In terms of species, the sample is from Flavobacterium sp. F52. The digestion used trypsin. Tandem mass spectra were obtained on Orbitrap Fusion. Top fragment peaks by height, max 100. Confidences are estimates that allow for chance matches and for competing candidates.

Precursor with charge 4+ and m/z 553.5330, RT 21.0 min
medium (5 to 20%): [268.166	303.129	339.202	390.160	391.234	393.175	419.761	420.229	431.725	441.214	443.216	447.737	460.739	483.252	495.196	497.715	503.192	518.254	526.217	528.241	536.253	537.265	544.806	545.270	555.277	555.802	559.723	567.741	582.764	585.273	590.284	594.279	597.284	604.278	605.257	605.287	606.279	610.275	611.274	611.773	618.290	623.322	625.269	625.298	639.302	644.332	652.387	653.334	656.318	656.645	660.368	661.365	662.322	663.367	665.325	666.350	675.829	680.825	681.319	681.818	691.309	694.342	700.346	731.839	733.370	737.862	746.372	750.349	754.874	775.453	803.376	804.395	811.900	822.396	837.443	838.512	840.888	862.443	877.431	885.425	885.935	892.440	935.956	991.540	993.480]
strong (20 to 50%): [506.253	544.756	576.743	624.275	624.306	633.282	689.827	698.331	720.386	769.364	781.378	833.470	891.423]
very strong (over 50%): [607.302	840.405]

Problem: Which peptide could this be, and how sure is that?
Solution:
1. ILNTFNHENHGTLITSNSAK, secure

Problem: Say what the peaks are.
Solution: y6 (607.302) | y7 (720.386) | y5 (506.253) | b12^2 (689.827) | y8 (833.470) | y17^3 (624.306) | b18^3 (665.325) | b12-NH3^2 isotope (681.818) | b12-NH3^2 (681.319) | b11^2 (639.302) | y10 (991.540) | y15^2 (811.900) | b13^2 (746.372) | TSNS internal (390.160) | y17^2 (935.956) | y11-H2O^2 (555.802) | y18^3 (662.322) | y14^2 (754.874) | TSN internal (303.129) | b12-H2O^2 (680.825) | b13-NH3^2 (737.862) | y6-NH3 (590.284) | y16^2 (885.425) | NHEN internal (495.196) | y15-NH3^2 (803.376)

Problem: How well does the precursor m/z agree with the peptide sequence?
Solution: The expected m/z is 553.5343, making the error -2.3 ppm.

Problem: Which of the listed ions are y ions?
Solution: y5, y6, y7, y8, y10, y14, y15, y16, y17 and y18.

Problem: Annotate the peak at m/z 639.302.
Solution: For m/z 639.302, the assignment is b11^2: the first 11 residues (ILNTFNHENHG), charge 2+.

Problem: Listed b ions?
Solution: b11, b12, b13 and b18.